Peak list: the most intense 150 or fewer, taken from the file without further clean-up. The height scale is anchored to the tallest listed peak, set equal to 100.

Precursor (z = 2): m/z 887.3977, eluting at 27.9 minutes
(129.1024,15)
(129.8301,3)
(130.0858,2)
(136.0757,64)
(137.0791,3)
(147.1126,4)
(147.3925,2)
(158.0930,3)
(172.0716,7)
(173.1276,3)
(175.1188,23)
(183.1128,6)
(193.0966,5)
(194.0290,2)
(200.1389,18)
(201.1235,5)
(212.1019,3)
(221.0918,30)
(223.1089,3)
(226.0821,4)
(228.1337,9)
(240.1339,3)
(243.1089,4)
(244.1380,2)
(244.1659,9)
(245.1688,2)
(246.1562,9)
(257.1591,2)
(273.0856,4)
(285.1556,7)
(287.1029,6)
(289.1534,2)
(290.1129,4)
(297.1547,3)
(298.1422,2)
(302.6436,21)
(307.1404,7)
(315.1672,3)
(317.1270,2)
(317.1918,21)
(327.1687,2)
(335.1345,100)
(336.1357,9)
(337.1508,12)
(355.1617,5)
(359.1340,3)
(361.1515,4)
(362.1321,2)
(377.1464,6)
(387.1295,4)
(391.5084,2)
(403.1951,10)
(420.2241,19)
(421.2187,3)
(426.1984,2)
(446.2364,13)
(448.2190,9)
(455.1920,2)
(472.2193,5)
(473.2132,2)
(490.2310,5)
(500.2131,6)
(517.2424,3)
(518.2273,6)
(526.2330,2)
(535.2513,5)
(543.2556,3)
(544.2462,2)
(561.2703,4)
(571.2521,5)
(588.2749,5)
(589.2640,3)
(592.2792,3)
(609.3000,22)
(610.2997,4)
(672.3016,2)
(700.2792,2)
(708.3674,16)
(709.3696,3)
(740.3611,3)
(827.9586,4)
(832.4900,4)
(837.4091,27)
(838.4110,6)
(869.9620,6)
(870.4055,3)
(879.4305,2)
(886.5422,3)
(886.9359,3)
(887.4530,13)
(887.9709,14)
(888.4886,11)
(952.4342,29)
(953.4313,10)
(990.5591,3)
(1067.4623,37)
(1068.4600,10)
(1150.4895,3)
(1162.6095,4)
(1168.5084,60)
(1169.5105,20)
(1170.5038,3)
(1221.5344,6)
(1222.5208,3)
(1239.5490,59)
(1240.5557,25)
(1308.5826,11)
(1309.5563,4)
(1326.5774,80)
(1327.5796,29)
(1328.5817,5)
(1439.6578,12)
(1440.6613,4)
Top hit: YGNLSATDDEVYEAAR
Confidence: confident, 99%
Formula: C75H112N20O30
Calculated mass: 1772.7853 Da
Bonds covered: 14 of 15
From protein: Iron-sulfur clusters transporter ABCB7, mitochondrial (EmuJ_000928300, A0A068YE79)
Organism: Echinococcus multilocularis
Observed mass: 1772.781 Da
Fragment matches: 175.1188 y1; 246.1562 y2; 317.1918 y3; 446.2364 y4; 609.3000 y5; 708.3674 y6; 837.4091 y7; 952.4342 y8; 1067.4623 y9; 1168.5084 y10; 1239.5490 y11; 1326.5774 y12; 1439.6578 y13; 221.0918 b2; 335.1345 b3; 448.2190 b4; 535.2513 b5; 158.0930 y1-17; 1150.4895 y10-18; 1221.5344 y11-18; 1222.5208 y11-17; 1309.5563 y12-17; 317.1270 b3-18; 517.2424 b5-18; 518.2273 b5-17; 588.2749 b6-18; 589.2640 b6-17; 193.0966 a2; 307.1404 a3; 420.2241 a4; 172.0716 internal GN; 173.1276 internal LS-28; 183.1128 internal LS-18; 200.1389 internal NL-28; 201.1235 internal LS; 228.1337 internal NL; 285.1556 internal GNL; 297.1547 internal NLS-18; 315.1672 internal NLS; 136.0757 imm Y; 137.0791 imm Y isotope; 336.1357 b3 isotope; 610.2997 y5 isotope; 709.3696 y6 isotope; 838.4110 y7 isotope; 953.4313 y8 isotope; 1068.4600 y9 isotope; 1169.5105 y10 isotope; 1170.5038 y10 2nd isotope; 1240.5557 y11 isotope; 1327.5796 y12 isotope; 1328.5817 y12 2nd isotope; 1440.6613 y13 isotope

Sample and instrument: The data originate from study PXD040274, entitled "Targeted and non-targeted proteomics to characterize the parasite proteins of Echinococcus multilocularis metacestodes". Material from Echinococcus multilocularis was analysed. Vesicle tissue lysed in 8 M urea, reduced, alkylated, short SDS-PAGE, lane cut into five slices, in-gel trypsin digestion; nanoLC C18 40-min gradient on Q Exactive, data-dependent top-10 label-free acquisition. Experimental condition: material: metacestode vesicle tissue; method: nanoLC C18, Q Exactive, data-dependent label-free. Digestion was done with trypsin. Precursors were fragmented using HCD.